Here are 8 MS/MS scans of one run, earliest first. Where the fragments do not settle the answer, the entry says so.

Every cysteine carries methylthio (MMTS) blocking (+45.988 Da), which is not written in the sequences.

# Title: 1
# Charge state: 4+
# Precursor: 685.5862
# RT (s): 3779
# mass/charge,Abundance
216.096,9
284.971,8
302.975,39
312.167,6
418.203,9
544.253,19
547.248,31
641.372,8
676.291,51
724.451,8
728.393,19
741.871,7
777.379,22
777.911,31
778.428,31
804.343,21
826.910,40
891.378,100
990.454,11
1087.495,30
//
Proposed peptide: RLS[Phospho]NLKEPQHQAAVPVSQEENER (75%)
Assignments:
- y(3) +NER, 418.203
- y(4) +E, 547.248
- y(5) +E, 676.291
- y(6) +Q, 804.343
- y(7) +S, 891.378
- y(8) +V, 990.454
- y(9) +P, 1087.495
- y(9)++, 544.253
- b(12)++, 741.871
- b(13)++ +A, 777.379
- b(14)++ +V, 826.910
- b(13)-H3PO4++, 728.393
- internal-SQ, 216.096

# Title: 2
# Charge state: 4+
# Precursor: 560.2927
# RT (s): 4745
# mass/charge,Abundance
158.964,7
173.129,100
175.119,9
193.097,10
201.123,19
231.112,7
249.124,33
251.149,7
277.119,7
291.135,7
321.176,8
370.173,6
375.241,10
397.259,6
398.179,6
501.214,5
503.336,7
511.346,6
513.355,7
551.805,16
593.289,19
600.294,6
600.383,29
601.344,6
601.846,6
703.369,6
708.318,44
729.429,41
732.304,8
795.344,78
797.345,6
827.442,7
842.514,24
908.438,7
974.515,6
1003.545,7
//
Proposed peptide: KVFKPSQGMVVEISN[Deamidated]GNTSSK (98%)
Modifications: deamidation on N15; Bonds covered: 11 of 20; Order taken from the database: K1-F3, S6-M9, G16-T18, S19-K21
Assignments:
- y(3) +SSK, 321.176
- y(6) +GNT, 593.289
- y(7) +N[Deamidated], 708.318
- y(8) +S, 795.344
- y(8)++, 398.179
- y(9) +I, 908.438
- b(3) +KVF, 375.241
- b(4) +K, 503.336
- b(5) +P, 600.383
- b(9), 1003.545
- b(10)++ +V, 551.805
- b(11)++ +V, 601.344
- internal-IS-CO, 173.129
- internal-IS, 201.123
- internal-PSQG, 370.173
- internal-PSQGM, 501.214
- b(11)++ isotope, 601.846

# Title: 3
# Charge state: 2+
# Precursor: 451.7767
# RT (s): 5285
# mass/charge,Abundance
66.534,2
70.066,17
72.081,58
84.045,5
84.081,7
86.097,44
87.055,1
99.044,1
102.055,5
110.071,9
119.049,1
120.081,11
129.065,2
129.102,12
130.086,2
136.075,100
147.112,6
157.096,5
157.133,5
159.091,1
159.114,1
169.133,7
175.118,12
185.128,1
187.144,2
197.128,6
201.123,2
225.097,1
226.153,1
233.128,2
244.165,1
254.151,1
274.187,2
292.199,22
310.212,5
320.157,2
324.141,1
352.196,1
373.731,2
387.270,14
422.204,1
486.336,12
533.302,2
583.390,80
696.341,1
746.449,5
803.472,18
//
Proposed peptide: VGYPVLVR (99%)
Modifications: none; Bonds covered: 7 of 7; Order taken from the database: none
Assignments:
- y(1) +R, 175.118
- y(2) +V, 274.187
- y(3) +L, 387.270
- y(4) +V, 486.336
- y(5) +P, 583.390
- y(5)++, 292.199
- y(6) +Y, 746.449
- y(6)++, 373.731
- y(7) +G, 803.472
- b(2) +VG, 157.096
- b(3) +Y, 320.157
- a(2), 129.102
- internal-PV-CO, 169.133
- internal-PV, 197.128
- internal-PVL, 310.212
- imm(P), 70.066
- imm(V), 72.081
- imm(L/I), 86.097
- imm(Y), 136.075

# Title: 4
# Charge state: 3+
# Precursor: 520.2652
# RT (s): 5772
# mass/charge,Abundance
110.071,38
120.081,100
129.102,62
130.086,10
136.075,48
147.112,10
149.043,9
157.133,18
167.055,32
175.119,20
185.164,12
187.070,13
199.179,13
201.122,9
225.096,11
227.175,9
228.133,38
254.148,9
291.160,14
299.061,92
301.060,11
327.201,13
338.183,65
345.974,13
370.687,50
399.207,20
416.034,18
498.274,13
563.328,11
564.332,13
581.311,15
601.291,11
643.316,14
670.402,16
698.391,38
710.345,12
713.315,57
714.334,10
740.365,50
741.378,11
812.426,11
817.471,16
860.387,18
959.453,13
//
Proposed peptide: RGANVTVFPYDYR isolated at M+1 (99%)
Modifications: none; Bonds covered: 7 of 12; Order taken from the database: R1-N4, P9-D11
Assignments:
- y(1) +R, 175.119
- y(2) +Y, 338.183
- y(5) +PYD, 713.315
- y(6) +F, 860.387
- y(7) +V, 959.453
- b(4), 399.207
- b(5) +V, 498.274
- b(7) +TV, 698.391
- b(6)-H2O, 581.311
- b(6)-H2O++, 291.160
- imm(F), 120.081
- imm(Y), 136.075

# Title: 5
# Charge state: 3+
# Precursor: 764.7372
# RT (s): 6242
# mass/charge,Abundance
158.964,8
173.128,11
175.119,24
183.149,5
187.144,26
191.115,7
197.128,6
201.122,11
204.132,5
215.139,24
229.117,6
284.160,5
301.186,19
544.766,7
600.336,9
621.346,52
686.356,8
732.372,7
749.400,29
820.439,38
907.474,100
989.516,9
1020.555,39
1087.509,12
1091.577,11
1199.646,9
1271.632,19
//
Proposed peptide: SLNYAKMVLDAGAQFLTVHGR isolated at M+1 (60%)
Assignments:
- y(1) +R, 175.119
- y(12), 1271.632
- b(2) +SL, 201.122
- b(8), 907.474
- b(9) +L, 1020.555
- a(2), 173.128
- internal-LT-CO, 187.144
- internal-LT-H2O, 197.128
- internal-LT, 215.139
- internal-LD, 229.117

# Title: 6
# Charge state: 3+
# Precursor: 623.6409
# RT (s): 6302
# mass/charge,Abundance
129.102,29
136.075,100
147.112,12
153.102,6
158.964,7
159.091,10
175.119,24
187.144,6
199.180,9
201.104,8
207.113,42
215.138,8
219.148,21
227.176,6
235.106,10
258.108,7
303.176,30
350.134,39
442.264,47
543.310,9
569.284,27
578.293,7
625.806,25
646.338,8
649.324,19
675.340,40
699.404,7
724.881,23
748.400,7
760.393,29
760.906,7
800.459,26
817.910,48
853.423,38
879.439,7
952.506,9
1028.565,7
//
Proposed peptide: YADAVVGVAGEGLNVEQR plus a sodium ion in place of a proton (+21.982 Da), site not determined (40%)
Assignments:
- y(1) +R, 175.119
- y(2) +Q, 303.176
- y(12)++, 625.806
- y(13)++ +V, 675.340
- y(14)++ +V, 724.881
- y(15)++ +A, 760.393
- y(16)++ +D, 817.910
- y(17)++ +A, 853.423
- y(17)+++, 569.284
- b(2) +YA, 235.106
- b(3) +D, 350.134
- a(2), 207.113
- internal-EQ, 258.108
- imm(Y), 136.075

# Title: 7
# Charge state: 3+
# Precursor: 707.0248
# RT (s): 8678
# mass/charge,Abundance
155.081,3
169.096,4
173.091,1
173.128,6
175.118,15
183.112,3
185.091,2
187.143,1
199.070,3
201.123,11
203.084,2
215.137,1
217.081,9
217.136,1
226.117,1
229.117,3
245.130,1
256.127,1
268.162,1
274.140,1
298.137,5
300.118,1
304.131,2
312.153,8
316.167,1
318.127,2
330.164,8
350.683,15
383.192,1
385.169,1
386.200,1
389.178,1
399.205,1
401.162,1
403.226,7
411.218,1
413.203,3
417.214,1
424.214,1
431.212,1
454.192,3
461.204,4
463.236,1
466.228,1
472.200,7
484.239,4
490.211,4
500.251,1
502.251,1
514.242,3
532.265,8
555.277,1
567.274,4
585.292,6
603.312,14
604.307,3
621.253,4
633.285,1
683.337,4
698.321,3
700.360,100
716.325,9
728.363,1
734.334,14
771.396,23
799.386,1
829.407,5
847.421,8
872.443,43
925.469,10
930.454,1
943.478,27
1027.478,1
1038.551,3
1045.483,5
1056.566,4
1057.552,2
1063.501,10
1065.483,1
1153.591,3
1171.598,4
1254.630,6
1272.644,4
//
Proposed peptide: ISETTAMITDIATAPAEIDR (99%)
Modifications: none; Bonds covered: 15 of 19; Order taken from the database: I1-S2, A6-M7, A16-E17, I18-D19
Assignments:
- y(1) +R, 175.118
- y(3) +ID, 403.226
- y(5) +AE, 603.312
- y(6) +P, 700.360
- y(6)++, 350.683
- y(7) +A, 771.396
- y(7)++, 386.200
- y(8) +T, 872.443
- y(9) +A, 943.478
- y(10) +I, 1056.566
- y(11) +D, 1171.598
- y(12) +T, 1272.644
- b(2) +IS, 201.123
- b(3) +E, 330.164
- b(4) +T, 431.212
- b(5) +T, 532.265
- b(7) +AM, 734.334
- b(8) +I, 847.421
- b(10) +TD, 1063.501
- y(6)-NH3, 683.337
- y(9)-H2O, 925.469
- y(9)-H2O++, 463.236
- y(10)-H2O, 1038.551
- y(11)-H2O, 1153.591
- y(12)-H2O, 1254.630
- b(2)-H2O, 183.112
- b(3)-H2O, 312.153
- b(4)-H2O, 413.203
- b(5)-H2O, 514.242
- b(6)-H2O, 585.292
- b(7)-H2O, 716.325
- b(8)-H2O, 829.407
- b(9)-H2O, 930.454
- b(10)-H2O, 1045.483
- a(2), 173.128
- internal-TA-H2O, 155.081
- internal-AP, 169.096
- internal-TA, 173.091
- internal-IT-CO, 187.143
- internal-SE-H2O, 199.070
- internal-AM, 203.084
- internal-IT, 215.137
- internal-SE, 217.081
- internal-MI-CO, 217.136
- internal-DI, 229.117
- internal-MI, 245.130
- internal-TTA-H2O, 256.127
- internal-TTA, 274.140
- internal-PAE, 298.137
- internal-SET-H2O, 300.118
- internal-TAM, 304.131
- internal-AMI, 316.167
- internal-SET, 318.127
- internal-TAMI, 417.214
- internal-MITD, 461.204

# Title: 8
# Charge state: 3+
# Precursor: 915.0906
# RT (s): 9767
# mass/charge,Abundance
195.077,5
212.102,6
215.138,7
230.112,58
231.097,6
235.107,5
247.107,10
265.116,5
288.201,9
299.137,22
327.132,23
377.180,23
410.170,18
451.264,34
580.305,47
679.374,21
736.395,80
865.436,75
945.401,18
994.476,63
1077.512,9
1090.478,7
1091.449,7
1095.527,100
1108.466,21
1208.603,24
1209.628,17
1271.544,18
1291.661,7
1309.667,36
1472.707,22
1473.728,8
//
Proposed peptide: TQFSW[Trp->Kynurenin]QYYYYTLTEEGVEYLR (85%)
Modifications: oxidation to kynurenine on W5; Bonds covered: 15 of 20; Order taken from the database: T1-Q2, S4-Y7, L20-R21
Assignments:
- y(2) +LR, 288.201
- y(3) +Y, 451.264
- y(4) +E, 580.305
- y(5) +V, 679.374
- y(6) +G, 736.395
- y(7) +E, 865.436
- y(8) +E, 994.476
- y(9) +T, 1095.527
- y(10) +L, 1208.603
- y(11) +T, 1309.667
- y(12) +Y, 1472.707
- b(2) +TQ, 230.112
- b(3) +F, 377.180
- b(7), 945.401
- b(8) +Y, 1108.466
- y(9)-H2O, 1077.512
- b(2)-H2O, 212.102
- b(8)-NH3, 1091.449
- internal-TL, 215.138
- internal-TE, 231.097
- internal-FS, 235.107
- internal-YT-H2O, 247.107
- internal-YT, 265.116
- internal-YY-CO, 299.137
- internal-YY, 327.132

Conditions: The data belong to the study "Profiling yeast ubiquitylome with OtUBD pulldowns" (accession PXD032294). The sample derives from Saccharomyces cerevisiae. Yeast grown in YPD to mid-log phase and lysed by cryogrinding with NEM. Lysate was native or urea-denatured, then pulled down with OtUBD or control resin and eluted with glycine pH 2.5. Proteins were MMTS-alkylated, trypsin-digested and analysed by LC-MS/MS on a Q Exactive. Recorded for this sample: material: whole cell lysate, affinity pulldown eluate; medium: YPD; time: mid-exponential phase. Enzymatic digestion was performed using trypsin. Spectrometer: Q Exactive.